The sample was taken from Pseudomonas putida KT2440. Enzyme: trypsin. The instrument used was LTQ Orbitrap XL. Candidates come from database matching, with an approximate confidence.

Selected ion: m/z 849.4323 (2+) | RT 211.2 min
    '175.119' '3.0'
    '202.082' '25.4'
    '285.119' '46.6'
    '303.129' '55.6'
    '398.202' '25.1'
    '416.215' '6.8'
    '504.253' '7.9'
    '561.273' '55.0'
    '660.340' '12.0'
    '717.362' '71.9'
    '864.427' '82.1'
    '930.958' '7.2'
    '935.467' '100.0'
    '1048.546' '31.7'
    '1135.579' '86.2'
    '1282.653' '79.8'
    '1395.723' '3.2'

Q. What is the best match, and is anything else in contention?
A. SNTLFSLAFGVGSQNR (confident)

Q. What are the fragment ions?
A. 935.467 y9, 1135.579 y11, 864.427 y8, 1282.653 y12, 717.362 y7, 303.129 b3, 561.273 y5, 285.119 b3-H2O, 1048.546 y10, 202.082 b2, 398.202 b4-H2O, 660.340 y6, 504.253 y4, 416.215 b4, 1395.723 y13, 175.119 y1

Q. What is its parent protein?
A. 2,3,4,5-tetrahydropyridine-2,6-dicarboxylate N-succinyltransferase (dapD, Q88MP1), residues 2 to 17.

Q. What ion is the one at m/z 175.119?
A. You are looking at y1 at m/z 175.119, which corresponds to the last residue (R), charge 1+.

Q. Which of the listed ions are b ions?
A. b2, b3 and b4.